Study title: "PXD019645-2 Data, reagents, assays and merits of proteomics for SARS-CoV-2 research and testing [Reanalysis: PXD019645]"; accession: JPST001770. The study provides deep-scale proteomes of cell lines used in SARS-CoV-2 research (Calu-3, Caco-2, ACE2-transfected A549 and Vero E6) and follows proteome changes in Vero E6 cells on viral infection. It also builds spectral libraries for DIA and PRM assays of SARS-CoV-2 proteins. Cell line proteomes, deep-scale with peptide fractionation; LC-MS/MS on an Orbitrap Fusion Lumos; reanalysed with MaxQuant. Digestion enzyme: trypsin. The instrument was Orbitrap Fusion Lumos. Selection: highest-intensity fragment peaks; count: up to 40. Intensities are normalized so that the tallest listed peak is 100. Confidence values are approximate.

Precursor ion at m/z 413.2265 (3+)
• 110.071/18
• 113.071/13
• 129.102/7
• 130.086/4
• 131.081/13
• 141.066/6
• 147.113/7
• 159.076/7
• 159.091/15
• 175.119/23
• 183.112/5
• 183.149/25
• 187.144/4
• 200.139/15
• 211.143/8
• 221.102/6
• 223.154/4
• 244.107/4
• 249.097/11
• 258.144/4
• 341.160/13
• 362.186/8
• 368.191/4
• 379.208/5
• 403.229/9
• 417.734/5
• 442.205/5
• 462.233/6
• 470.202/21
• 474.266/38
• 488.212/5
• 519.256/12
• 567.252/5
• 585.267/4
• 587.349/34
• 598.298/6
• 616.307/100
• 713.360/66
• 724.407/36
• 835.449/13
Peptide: GTNIQHIALDR
Probability: 99%
Modifications: none
Elemental formula: C52H88N18O17
Calculated mass: 1236.6575 Da
Precursor error: +0.2 ppm
Intensity explained: 33%
Backbone bonds with an ion: 6 of 10
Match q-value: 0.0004
Residues the ladder does not order: G1-T2, N3-Q5, L9-D10
Interpreted peaks:
imm. H: 110.071
a(2): 131.081
b(2)-H2O: 141.066
b(2): 159.076
y(1): 175.119
b(4)-H2O: 368.191
internal-IQH: 379.208
y(3): 403.229
y(7)-H2O++: 417.734
y(4): 474.266
y(5): 587.349
y(6): 724.407
Looks chimeric with: LPPGWEK, 2+, precursor 413.73. Ions: y(1) 147.113, b(2) 211.143, y(3) 462.233, y(4) 519.256, y(5) 616.307, y(6) 713.360